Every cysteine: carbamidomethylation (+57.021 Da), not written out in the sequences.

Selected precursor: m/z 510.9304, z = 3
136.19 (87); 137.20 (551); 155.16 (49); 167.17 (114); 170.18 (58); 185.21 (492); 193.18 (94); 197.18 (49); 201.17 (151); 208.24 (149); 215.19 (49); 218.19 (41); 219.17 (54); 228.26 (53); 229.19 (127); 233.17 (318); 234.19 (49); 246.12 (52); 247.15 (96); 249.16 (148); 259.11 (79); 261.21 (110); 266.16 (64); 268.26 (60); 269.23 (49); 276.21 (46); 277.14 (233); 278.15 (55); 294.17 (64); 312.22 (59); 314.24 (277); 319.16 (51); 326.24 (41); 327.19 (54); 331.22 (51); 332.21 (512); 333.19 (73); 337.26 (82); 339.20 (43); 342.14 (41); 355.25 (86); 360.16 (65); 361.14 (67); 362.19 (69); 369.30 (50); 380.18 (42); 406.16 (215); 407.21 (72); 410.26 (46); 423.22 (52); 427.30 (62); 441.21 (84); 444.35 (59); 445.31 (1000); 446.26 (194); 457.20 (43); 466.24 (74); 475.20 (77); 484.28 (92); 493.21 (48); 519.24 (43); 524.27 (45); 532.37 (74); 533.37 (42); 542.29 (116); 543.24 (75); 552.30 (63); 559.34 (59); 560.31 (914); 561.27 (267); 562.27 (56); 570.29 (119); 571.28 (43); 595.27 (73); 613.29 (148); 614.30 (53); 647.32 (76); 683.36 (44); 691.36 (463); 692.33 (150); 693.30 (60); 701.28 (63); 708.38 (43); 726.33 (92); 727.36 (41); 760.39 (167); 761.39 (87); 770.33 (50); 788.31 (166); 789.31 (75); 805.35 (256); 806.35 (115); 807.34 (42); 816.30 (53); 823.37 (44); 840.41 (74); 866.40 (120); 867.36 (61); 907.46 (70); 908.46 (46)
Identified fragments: 185.21 = y1; 332.21 = y2; 445.31 = y3; 560.31 = y4; 691.36 = y5; 805.35 = y6; 524.27 = y8++; 208.24 = b2; 355.25 = b3; 484.28 = b4; 613.29 = b5; 726.33 = b6; 840.41 = b7; 167.17 = y1-H2O; 314.24 = y2-H2O; 427.30 = y3-H2O; 542.29 = y4-H2O; 337.26 = b3-H2O; 466.24 = b4-H2O; 595.27 = b5-H2O; 327.19 = a3; 446.26 = y3 isotope; 561.27 = y4 isotope; 614.30 = b5 isotope; 692.33 = y5 isotope; 727.36 = b6 isotope; 806.35 = y6 isotope
Potential peptides:
- AK(+8.01)FEELNMDLFR(+10.01) 0.99
PTMs: a heavy SILAC label on K2 and a heavy SILAC label on R12 | Calculated mass: 1529.7667 Da | Error: +1.7 ppm | Backbone bonds with an ion: 10 of 11 | Protein match: Endoplasmic reticulum chaperone BiP (HSPA5, P11021) | Residues: 325-336 | Order taken from the database: A1-K2

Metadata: The sample analysed here came from Homo sapiens. The spectra were recorded on Orbitrap Fusion. Fragment m/z values are accurate only to about 0.5.